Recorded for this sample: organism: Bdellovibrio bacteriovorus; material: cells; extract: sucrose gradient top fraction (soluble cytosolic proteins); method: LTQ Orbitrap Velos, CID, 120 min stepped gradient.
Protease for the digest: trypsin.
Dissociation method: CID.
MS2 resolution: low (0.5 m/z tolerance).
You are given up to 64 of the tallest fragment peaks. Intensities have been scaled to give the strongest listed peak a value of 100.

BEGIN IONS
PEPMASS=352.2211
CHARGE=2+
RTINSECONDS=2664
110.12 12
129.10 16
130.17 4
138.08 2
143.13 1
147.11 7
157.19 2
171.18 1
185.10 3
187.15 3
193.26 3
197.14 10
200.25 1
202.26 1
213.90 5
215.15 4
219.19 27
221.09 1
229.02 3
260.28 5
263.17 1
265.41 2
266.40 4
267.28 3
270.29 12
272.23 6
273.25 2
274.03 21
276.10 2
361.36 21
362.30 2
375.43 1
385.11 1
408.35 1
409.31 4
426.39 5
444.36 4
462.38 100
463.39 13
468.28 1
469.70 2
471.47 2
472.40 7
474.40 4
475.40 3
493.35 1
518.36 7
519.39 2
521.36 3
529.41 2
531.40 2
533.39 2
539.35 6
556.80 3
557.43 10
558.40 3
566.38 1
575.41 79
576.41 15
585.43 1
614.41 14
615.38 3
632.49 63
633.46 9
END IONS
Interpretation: AGLTTLK
Assignment confidence: firm, 98%
Calculated mass: 702.4276 Da; Precursor error: +0.1 ppm; Matched intensity: 65%; Cleavages seen: 6 of 6; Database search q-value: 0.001; Residues whose order the peaks leave open: none
Fragment matches:
mz,ion
147.11,y(1)
260.28,y(2)
361.36,y(3)
462.38,y(4)
575.41,y(5)
632.49,y(6)
129.10,b(2)
557.43,b(6)
614.41,y(6)-H2O
426.39,b(5)-H2O
539.35,b(6)-H2O
362.30,y(3) isotope
463.39,y(4) isotope
576.41,y(5) isotope
633.46,y(6) isotope